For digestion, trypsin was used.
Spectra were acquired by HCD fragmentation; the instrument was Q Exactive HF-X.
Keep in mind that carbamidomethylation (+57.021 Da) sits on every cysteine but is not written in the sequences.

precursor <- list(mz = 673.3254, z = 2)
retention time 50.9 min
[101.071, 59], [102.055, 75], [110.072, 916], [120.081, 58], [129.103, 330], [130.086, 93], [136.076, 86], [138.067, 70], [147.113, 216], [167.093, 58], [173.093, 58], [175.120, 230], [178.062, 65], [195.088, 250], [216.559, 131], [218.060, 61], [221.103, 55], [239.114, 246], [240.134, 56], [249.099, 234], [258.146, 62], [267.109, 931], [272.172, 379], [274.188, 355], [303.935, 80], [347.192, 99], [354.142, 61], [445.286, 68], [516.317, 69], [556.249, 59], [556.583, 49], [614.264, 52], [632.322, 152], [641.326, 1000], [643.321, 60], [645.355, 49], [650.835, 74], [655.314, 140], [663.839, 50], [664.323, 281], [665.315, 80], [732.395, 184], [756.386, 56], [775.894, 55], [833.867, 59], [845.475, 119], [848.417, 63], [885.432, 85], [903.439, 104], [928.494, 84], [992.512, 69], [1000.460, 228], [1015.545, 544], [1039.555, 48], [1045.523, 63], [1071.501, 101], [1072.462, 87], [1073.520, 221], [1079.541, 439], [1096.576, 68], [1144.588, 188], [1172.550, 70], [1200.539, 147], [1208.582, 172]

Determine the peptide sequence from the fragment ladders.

The precursor has m/z 673.3254 and charge 2+, which gives a neutral mass of 1344.636 Da.

Here is the y series, read from the C-terminus and starting from water plus a proton (19.018):
y1 175.120: +156.102 = R
y2 274.188: +99.068 = V
y4 516.317: +242.129 = a gap (could be E + L/I, or K + N, in either order)
y5 645.355: +129.038 = E
y6 732.395: +87.040 = S
y7 845.475: +113.080 = L/I
y8 992.512: +147.037 = M(+15.99)
y9 1079.541: +87.029 = S
y10 1208.582: +129.041 = E
Whole peptide (MH+) minus the last y ion: 137.06 = H

b series, N-terminal end first, starting from the mass of a proton (1.007):
b2 267.109: +266.102 = a gap (could be E + H, in either order)
b3 354.142: +87.033 = S
b5 614.264: +260.122 = a gap (could be L/I + M(+15.99), or P + Y, in either order)
b(n) 1072.462: +458.198 = a gap that this step does not resolve
Remainder from the last b ion to MH+ minus water: 255.17 = a gap (could be R + V, in either order)

Together the steps give HESM(ox)LSE<gap 242.129>VR, with each open stretch written as its mass. L = Leu or Ile.

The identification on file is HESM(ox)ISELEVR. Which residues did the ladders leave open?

LE accounts for the 242.129 gap (calc. 242.127).
The whole peptide comes to 1344.634 Da, against 1344.636 measured.

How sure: almost certain, 99%
What each peak is: y(1) +R at 175.120; y(2) +V at 274.188; y(4) +LE at 516.317; y(5) +E at 645.355; y(6) +S at 732.395; y(7) +I at 845.475; y(8) +M(ox) at 992.512; y(9) +S at 1079.541; y(10) +E at 1208.582; b(2) +HE at 267.109; b(3) +S at 354.142; b(5) +M(ox)I at 614.264; b(9) at 1072.462; y(9)-CH4SO at 1015.545; y(10)-CH4SO at 1144.588; b(2)-H2O at 249.099; a(2) at 239.114; parent-CH4SO++ at 641.326; parent-H2O++ at 664.323; imm(E) at 102.055; imm(H) at 110.072
Probable second peptide in the scan: RLDEELEDAEK, charge 2, m/z 673.83; its peaks: y(1) at 147.113; y(3) at 347.192; b(6) at 756.386; b(7) at 885.432; b(8) at 1000.460; b(9) at 1071.501; b(10) at 1200.539